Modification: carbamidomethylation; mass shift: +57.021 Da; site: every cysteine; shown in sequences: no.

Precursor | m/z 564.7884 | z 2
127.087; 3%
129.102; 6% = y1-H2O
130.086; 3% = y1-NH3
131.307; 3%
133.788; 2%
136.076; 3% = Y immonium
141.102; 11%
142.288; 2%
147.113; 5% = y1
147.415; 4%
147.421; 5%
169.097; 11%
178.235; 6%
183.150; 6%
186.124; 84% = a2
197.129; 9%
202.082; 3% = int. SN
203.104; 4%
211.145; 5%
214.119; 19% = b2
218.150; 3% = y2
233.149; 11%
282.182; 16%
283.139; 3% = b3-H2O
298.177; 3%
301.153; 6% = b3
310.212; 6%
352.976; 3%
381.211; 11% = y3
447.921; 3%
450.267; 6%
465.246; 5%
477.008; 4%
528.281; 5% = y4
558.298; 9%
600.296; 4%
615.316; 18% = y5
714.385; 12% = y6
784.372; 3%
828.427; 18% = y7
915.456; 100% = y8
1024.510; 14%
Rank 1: NVSNVSFYAK
Confidence: 99%
PTMs: none; Monoisotopic mass: 1127.5611 Da; Precursor error: +1.0 ppm; Share of listed intensity explained: 65%; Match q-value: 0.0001; Protein: Pyridine nucleotide-disulfide oxidoreductase domain-containing protein 1 (LOC113507912, A0A7E5X2Q4); Taxon: Trichoplusia ni; Observed mass: 1127.562 Da

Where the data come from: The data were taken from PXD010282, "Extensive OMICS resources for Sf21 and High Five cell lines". Species in the dataset: Spodoptera frugiperda and Trichoplusia ni. The sample: strain: High Five; material: cells; extract: tryptic peptides, high pH reversed-phase prefractionated; method: MaxQuant Andromeda peak list, HCD FTMS. The digesting enzyme was trypsin. Fragment m/z values are singly charged equivalents where a charge could be assigned, and as recorded otherwise.